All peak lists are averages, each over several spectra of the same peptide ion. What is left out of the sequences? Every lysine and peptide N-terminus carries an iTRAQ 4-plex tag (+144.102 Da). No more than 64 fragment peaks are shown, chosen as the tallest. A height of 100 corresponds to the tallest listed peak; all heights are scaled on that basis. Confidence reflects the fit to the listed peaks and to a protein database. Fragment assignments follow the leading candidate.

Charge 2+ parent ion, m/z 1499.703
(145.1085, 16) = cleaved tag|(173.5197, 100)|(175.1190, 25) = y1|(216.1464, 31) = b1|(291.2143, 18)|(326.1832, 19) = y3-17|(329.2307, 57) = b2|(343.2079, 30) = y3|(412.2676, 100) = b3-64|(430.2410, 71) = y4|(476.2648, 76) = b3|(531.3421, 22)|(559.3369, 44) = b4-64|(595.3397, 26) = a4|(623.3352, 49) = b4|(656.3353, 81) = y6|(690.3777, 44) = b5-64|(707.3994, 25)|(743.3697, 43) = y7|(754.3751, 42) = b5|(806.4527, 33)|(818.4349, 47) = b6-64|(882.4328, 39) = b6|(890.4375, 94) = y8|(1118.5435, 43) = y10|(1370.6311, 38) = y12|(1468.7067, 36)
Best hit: ALM[+15.9949]FMQWGQFIDHDLDFSPESPAR (high, 99%)
Elemental formula: C133[13C]3H196N33[15N]O39S2
Theoretical neutral mass: 2997.3911 Da
Intensity explained: 81%
Cleavages seen: 14 of 23

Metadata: The biological source of the sample is Plasmodium falciparum. The peptide ions were fragmented by HCD.